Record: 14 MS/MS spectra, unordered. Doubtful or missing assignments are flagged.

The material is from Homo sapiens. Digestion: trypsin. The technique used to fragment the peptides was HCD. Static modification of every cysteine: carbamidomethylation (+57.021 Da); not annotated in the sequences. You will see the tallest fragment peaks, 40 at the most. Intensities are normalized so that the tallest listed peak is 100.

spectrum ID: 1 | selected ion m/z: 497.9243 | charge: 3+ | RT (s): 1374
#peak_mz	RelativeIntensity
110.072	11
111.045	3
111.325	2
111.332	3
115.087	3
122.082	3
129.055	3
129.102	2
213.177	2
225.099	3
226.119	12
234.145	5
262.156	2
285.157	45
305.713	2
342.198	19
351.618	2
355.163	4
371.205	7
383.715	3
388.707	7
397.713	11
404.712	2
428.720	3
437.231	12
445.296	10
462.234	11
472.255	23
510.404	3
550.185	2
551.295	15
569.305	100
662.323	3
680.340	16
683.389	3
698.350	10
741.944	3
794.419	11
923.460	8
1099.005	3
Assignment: PSRIDPQEPTHSK (confident, 99%)
Assigned peaks: Imm-H = 110.072 | y1-H2O = 129.102 | HS internal = 225.099 | PQ internal = 226.119 | y2 = 234.145 | b5^2+ = 285.157 | PQE internal = 355.163 | y3 = 371.205 | b7-H2O^2+ = 388.707 | b7^2+ = 397.713 | b8^2+ = 462.234 | y4 = 472.255 | b5-H2O = 551.295 | b5 = 569.305 | y6-H2O = 680.340 | y6 = 698.350 | b7 = 794.419 | b8 = 923.460

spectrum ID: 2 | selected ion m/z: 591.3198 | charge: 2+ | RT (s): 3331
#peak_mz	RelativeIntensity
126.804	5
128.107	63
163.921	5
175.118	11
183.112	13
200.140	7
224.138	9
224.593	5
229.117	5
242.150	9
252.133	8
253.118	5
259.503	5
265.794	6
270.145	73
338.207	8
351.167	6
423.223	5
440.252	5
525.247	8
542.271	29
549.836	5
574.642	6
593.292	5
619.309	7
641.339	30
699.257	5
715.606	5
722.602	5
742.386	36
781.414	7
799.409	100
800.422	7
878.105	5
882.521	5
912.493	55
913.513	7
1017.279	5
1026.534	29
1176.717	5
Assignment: (ac)-LNLGTVGFYR (confident, 99%)
Assigned peaks: a1 = 128.107 | y1 = 175.118 | a2 = 242.150 | b2-H2O = 252.133 | b2-NH3 = 253.118 | b2 = 270.145 | b4-NH3 = 423.223 | b4 = 440.252 | y4-NH3 = 525.247 | y4 = 542.271 | y5 = 641.339 | y6 = 742.386 | y7 = 799.409 | y8 = 912.493 | y9 = 1026.534

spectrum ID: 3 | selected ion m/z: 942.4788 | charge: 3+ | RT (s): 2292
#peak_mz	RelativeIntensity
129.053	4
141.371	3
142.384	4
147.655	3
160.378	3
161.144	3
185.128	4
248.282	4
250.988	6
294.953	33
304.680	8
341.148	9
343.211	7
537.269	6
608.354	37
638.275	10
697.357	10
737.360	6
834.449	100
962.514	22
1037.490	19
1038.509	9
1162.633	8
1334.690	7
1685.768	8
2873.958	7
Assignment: ALSQPEAGPGEPDQLTASLQPEPPAPAR selected as M+1 (probable, 90%)
Assigned peaks: b2 = 185.128 | y6^2+ = 304.680 | PDQ internal = 341.148 | y3 = 343.211 | y6 = 608.354 | b7 = 697.357 | b8-NH3 = 737.360 | y8 = 834.449 | y9 = 962.514 | b11 = 1037.490 | y11 = 1162.633 | y13 = 1334.690

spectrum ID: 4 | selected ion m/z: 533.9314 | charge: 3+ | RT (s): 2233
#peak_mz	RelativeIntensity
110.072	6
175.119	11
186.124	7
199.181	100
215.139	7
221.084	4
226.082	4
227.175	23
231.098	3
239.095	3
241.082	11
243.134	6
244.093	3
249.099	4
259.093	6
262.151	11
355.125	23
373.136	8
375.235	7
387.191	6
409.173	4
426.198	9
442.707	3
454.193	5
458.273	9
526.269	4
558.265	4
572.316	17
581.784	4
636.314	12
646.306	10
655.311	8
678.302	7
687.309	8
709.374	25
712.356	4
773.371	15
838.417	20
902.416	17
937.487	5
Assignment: LLEENVEHNM(ox)ISR (confident, 99%)
Assigned peaks: Imm-H = 110.072 | y1 = 175.119 | a2 = 199.181 | LE-CO internal = 215.139 | EN-H2O internal = 226.082 | b2 = 227.175 | EE-CO internal = 231.098 | EE-H2O internal = 241.082 | LE internal = 243.134 | EN internal = 244.093 | EE internal = 259.093 | y2 = 262.151 | EEN-H2O internal = 355.125 | EEN internal = 373.136 | y3 = 375.235 | y6^2+ = 387.191 | y7-H2O^2+ = 442.707 | y4-CH4SO = 458.273 | y9-CH4SO^2+ = 526.269 | y9^2+ = 558.265 | y5-CH4SO = 572.316 | y5 = 636.314 | y11-CH4SO^2+ = 655.311 | y11-H2O^2+ = 678.302 | y11^2+ = 687.309 | y6-CH4SO = 709.374 | y6 = 773.371 | y7-CH4SO = 838.417 | y7 = 902.416 | y8-CH4SO = 937.487

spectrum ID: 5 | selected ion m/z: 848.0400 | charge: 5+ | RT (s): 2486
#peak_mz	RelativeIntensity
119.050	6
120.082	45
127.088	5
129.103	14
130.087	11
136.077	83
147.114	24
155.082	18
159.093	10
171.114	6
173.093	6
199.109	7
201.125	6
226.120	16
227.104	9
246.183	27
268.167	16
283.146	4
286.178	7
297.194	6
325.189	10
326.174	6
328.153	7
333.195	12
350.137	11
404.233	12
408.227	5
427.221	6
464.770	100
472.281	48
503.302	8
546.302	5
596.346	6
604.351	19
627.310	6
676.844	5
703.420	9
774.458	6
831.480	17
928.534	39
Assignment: ANPTVTLFPPSSEELQAN(deam)KATLVCLISDFYPGAVTVAWK (unlikely, 30%) / AN(deam)PTVTLFPPSSEELQANKATLVCLISDFYPGAVTVAWK (unlikely, 25%) / ANPTVTLFPPSSEELQ(deam)ANKATLVCLISDFYPGAVTVAWK (unlikely, 15%) / ANPTVTLFPPSSEELQANKATLVCLISDFYPGAVTVAWK selected as M+1 (unlikely, 15%)
Assigned peaks for the leading candidate: Imm-F = 120.082 | PG-CO internal = 127.088 | y1-H2O = 129.103 | y1-NH3 = 130.087 | Imm-Y = 136.077 | y1 = 147.114 | PG internal = 155.082 | Imm-W = 159.093 | AV internal = 171.114 | AT internal = 173.093 | PT internal = 199.109 | TV internal = 201.125 | PGA internal = 226.120 | ATL-H2O internal = 268.167 | b3 = 283.146 | ATL internal = 286.178 | PGAV internal = 325.189 | y2 = 333.195 | SDF internal = 350.137 | y3 = 404.233 | y9^2+ = 464.770 | y4 = 503.302 | y10^2+ = 546.302 | y5 = 604.351 | y6 = 703.420 | y7 = 774.458 | y8 = 831.480 | y9 = 928.534

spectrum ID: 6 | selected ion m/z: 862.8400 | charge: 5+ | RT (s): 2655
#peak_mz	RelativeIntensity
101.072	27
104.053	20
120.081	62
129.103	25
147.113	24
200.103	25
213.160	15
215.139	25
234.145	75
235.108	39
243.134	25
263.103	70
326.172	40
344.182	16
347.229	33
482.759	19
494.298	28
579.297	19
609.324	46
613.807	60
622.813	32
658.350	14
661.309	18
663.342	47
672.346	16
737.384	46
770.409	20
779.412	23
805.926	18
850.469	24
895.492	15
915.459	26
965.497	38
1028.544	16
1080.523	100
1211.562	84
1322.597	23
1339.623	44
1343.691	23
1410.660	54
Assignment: FDPAKLDQIESVITATSAN(deam)TQLVLETLAQMDDLQDFLSK (possible, 55%) / FDPAKLDQIESVITATSANTQ(deam)LVLETLAQMDDLQDFLSK (unlikely, 25%) / FDPAKLDQIESVITATSANTQLVLETLAQMDDLQDFLSK selected as M+1 (unlikely, 20%)
Assigned peaks for the leading candidate: Imm-Q = 101.072 | Imm-M = 104.053 | Imm-F = 120.081 | y1-H2O = 129.103 | y1 = 147.113 | AQ internal = 200.103 | VI internal = 213.160 | IT internal = 215.139 | y2 = 234.145 | a2 = 235.108 | IE internal = 243.134 | b2 = 263.103 | LET-H2O internal = 326.172 | LET internal = 344.182 | y3 = 347.229 | y4 = 494.298 | b10^2+ = 579.297 | y5 = 609.324 | b11-H2O^2+ = 613.807 | b11^2+ = 622.813 | y11-H2O^2+ = 661.309 | b12-H2O^2+ = 663.342 | b12^2+ = 672.346 | y6 = 737.384 | b14-H2O^2+ = 770.409 | b14^2+ = 779.412 | b15-H2O^2+ = 805.926 | y7 = 850.469 | b8 = 915.459 | y8 = 965.497 | b9 = 1028.544 | y9 = 1080.523 | y10 = 1211.562 | y11-NH3 = 1322.597 | y11 = 1339.623 | b12 = 1343.691 | y12 = 1410.660

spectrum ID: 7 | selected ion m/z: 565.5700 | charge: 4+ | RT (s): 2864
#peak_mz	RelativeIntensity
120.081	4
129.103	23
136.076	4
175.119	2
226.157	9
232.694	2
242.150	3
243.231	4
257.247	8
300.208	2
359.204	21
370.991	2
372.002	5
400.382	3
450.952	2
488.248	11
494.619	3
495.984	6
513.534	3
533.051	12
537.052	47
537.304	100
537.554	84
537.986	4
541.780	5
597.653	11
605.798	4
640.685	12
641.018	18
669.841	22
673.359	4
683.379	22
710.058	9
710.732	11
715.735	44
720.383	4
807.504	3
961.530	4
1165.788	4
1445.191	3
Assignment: IPKIQQLVKEFFNGKEPSR selected as M+1 (probable, 85%)
Assigned peaks: Imm-F = 120.081 | y1 = 175.119 | y3 = 359.204 | y4 = 488.248 | y18^4+ = 537.052 | y18^4+ iso1 = 537.304 | y18^4+ iso2 = 537.554 | y10^2+ = 605.798 | y16^3+ = 640.685 | y16^3+ iso1 = 641.018 | y11^2+ = 669.841 | y6 = 673.359 | y17^3+ = 683.379 | y18^3+ = 715.735

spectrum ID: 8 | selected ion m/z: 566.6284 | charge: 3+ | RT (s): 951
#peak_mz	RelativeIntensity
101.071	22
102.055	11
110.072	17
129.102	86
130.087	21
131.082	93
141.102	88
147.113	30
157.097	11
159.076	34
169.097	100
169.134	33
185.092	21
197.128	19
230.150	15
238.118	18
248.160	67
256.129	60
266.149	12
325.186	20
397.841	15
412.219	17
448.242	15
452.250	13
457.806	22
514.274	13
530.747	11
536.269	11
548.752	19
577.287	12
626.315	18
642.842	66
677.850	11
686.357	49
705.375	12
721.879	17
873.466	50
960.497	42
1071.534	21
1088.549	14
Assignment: SAPASPVQSPAKEAETK (confident, 99%)
Assigned peaks: Imm-Q = 101.071 | Imm-E = 102.055 | y1-H2O = 129.102 | y1-NH3 = 130.087 | a2 = 131.082 | AP-CO internal = 141.102 | y1 = 147.113 | SP-CO internal = 157.097 | b2 = 159.076 | AP internal = 169.097 | PV-CO internal = 169.134 | SP internal = 185.092 | PV internal = 197.128 | y2-H2O = 230.150 | b3-H2O = 238.118 | y2 = 248.160 | b3 = 256.129 | PVQ internal = 325.186 | SPVQ internal = 412.219 | y4 = 448.242 | PASPV internal = 452.250 | y10-NH3^2+ = 536.269 | y5 = 577.287 | PAKEAE internal = 626.315 | y12^2+ = 642.842 | y13-NH3^2+ = 677.850 | y13^2+ = 686.357 | y6 = 705.375 | y14^2+ = 721.879 | y8 = 873.466 | y9 = 960.497 | y10-NH3 = 1071.534 | y10 = 1088.549

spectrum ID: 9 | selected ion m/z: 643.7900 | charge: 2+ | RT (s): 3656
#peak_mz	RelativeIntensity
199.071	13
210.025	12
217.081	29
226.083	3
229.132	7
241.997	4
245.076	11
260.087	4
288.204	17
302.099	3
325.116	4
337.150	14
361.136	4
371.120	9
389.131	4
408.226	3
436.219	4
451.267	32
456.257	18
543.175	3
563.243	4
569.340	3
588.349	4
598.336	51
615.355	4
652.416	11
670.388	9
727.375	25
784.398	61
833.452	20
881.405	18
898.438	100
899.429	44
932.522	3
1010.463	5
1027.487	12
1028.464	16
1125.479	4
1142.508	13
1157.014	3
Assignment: SGN(deam)ENGEFYLR (confident, 98%)
Assigned peaks: N(deam)E-CO internal = 217.081 | N(deam)E internal = 245.076 | b3 = 260.087 | y2 = 288.204 | GN(deam)E internal = 302.099 | a4 = 361.136 | b4-H2O = 371.120 | b4 = 389.131 | y3 = 451.267 | b6-NH3 = 543.175 | y9-NH3^2+ = 563.243 | y4 = 598.336 | y5 = 727.375 | y6 = 784.398 | y7-NH3 = 881.405 | y7 = 898.438 | y8-NH3 = 1010.463 | y8 = 1027.487 | y9-NH3 = 1125.479 | y9 = 1142.508

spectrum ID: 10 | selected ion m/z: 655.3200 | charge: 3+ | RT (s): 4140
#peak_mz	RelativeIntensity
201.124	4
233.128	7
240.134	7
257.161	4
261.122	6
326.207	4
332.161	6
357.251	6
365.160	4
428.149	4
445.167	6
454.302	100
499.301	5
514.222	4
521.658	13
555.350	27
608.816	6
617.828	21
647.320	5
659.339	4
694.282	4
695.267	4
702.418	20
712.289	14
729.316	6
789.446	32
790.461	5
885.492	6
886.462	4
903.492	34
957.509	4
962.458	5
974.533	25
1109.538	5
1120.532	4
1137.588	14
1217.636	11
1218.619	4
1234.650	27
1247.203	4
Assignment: GNIDNNTPYANSFTPPIK selected as M+1 (likely, 70%) / GNIDNN(deam)TPYANSFTPPIK (unlikely, 10%)
Assigned peaks for the leading candidate: PY-CO internal = 233.128 | a3 = 257.161 | PY internal = 261.122 | PYA internal = 332.161 | y3 = 357.251 | DNNT internal = 445.167 | y4 = 454.302 | b5 = 514.222 | y5 = 555.350 | y11-H2O^2+ = 608.816 | y11^2+ = 617.828 | y12-H2O^2+ = 659.339 | y6 = 702.418 | b7-NH3 = 712.289 | b7 = 729.316 | y7 = 789.446 | y8-H2O = 885.492 | y8-NH3 = 886.462 | y8 = 903.492 | y9-NH3 = 957.509 | y9 = 974.533 | y10 = 1137.588 | y11-NH3 = 1217.636 | y11 = 1234.650

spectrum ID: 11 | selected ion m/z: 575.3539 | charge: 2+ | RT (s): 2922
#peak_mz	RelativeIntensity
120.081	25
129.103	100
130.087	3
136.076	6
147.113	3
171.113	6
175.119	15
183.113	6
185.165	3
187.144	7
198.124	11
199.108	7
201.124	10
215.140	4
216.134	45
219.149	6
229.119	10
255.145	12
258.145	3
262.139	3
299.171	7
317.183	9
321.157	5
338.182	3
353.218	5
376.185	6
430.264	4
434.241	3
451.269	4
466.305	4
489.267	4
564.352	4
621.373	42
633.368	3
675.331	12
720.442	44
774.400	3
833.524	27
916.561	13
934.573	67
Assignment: SKTIVGLLYR (confident, 99%)
Assigned peaks: Imm-Y = 136.076 | GL internal = 171.113 | y1 = 175.119 | TI-CO internal = 187.144 | b2-H2O = 198.124 | b2-NH3 = 199.108 | TI internal = 215.140 | b2 = 216.134 | b3-H2O = 299.171 | b3 = 317.183 | y2-NH3 = 321.157 | y2 = 338.182 | b4 = 430.264 | y3-NH3 = 434.241 | y3 = 451.269 | y4 = 564.352 | y5 = 621.373 | y6 = 720.442 | y7 = 833.524 | y8-H2O = 916.561 | y8 = 934.573

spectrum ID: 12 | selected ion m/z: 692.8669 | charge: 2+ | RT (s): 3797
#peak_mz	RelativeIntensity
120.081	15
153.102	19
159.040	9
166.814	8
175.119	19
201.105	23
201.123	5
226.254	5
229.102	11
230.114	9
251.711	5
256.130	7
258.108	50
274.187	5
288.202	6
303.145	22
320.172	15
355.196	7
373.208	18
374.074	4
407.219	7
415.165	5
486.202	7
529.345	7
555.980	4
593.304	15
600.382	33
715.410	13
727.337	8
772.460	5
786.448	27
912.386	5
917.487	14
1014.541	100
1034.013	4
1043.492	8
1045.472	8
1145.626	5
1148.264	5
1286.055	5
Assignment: (carb)-DVIPMADAAGIIR (confident, 99%)
Assigned peaks: b1 = 159.040 | y1 = 175.119 | PM-CO internal = 201.105 | PM internal = 229.102 | a2 = 230.114 | b2 = 258.108 | y2 = 288.202 | PMAD internal = 415.165 | PMADA internal = 486.202 | y5 = 529.345 | y6 = 600.382 | y7 = 715.410 | y8 = 786.448 | y9 = 917.487 | y10 = 1014.541

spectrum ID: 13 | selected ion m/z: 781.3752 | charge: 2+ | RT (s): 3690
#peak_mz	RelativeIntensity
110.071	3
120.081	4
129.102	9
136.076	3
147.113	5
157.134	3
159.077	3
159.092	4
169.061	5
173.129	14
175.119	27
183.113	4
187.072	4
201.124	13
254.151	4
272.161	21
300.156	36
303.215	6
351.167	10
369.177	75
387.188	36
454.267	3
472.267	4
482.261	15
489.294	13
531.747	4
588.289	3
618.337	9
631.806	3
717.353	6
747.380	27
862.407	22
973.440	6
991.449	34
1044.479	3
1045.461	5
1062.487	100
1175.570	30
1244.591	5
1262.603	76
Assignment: N(deam)AISIAEDEEWKR (confident, 99%)
Assigned peaks: a2 = 159.077 | Imm-W = 159.092 | b2-H2O = 169.061 | IS-CO internal = 173.129 | y1 = 175.119 | IS-H2O internal = 183.113 | b2 = 187.072 | IS internal = 201.124 | a3 = 272.161 | b3 = 300.156 | y2 = 303.215 | b4-H2O = 369.177 | b4 = 387.188 | y3-NH3 = 472.267 | b5-H2O = 482.261 | y3 = 489.294 | y8^2+ = 531.747 | y9^2+ = 588.289 | y4 = 618.337 | y10^2+ = 631.806 | y5 = 747.380 | y6 = 862.407 | y7-H2O = 973.440 | y7 = 991.449 | y8-H2O = 1044.479 | y8-NH3 = 1045.461 | y8 = 1062.487 | y9 = 1175.570 | y10-H2O = 1244.591 | y10 = 1262.603

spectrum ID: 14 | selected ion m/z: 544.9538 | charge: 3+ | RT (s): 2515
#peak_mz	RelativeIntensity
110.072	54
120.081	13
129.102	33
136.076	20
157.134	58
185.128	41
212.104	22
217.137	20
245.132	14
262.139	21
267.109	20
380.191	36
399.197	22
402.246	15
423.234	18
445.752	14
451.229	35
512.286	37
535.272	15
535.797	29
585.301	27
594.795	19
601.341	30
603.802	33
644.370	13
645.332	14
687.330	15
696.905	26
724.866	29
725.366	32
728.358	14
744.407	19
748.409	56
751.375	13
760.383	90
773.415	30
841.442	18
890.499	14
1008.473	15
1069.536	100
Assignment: IALEHPMLTDIHDK (confident, 99%)
Assigned peaks: Imm-H = 110.072 | y1-H2O = 129.102 | a2 = 157.134 | b2 = 185.128 | ML-CO internal = 217.137 | ML internal = 245.132 | y2 = 262.139 | EH internal = 267.109 | LEH internal = 380.191 | y3 = 399.197 | ALEH internal = 451.229 | y4 = 512.286 | y9^2+ = 535.272 | y10-H2O^2+ = 594.795 | y10^2+ = 603.802 | y12^2+ = 724.866 | y12^2+ iso1 = 725.366 | y6 = 728.358 | y13-H2O^2+ = 751.375 | y13^2+ = 760.383 | y7 = 841.442 | y9 = 1069.536